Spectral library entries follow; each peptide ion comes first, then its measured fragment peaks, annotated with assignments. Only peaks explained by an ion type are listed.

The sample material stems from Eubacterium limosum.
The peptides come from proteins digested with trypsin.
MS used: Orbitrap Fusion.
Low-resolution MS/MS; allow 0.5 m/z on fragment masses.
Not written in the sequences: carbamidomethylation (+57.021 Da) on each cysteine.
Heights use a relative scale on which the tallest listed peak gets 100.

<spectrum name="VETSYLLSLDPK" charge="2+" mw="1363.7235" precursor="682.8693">
<x>229.20 244.24 359.27 559.40 580.25 672.14 674.21 785.57 806.34 875.52 948.70 988.63 1006.74 1121.76 1136.62 1137.75</x>
<rel>9 17 27 35 15 31 100 14 14 26 9 22 19 50 43 17</rel>
<annotation>"b2" "y2" "y3" "y5" "b5" "y6" "precursor-H2O 2+" "y7" "b7" "b8-H2O" "y8" "b9-H2O" "b9" "b10" "y10" "y10 M+1"</annotation>
</spectrum>
Certainty: 99%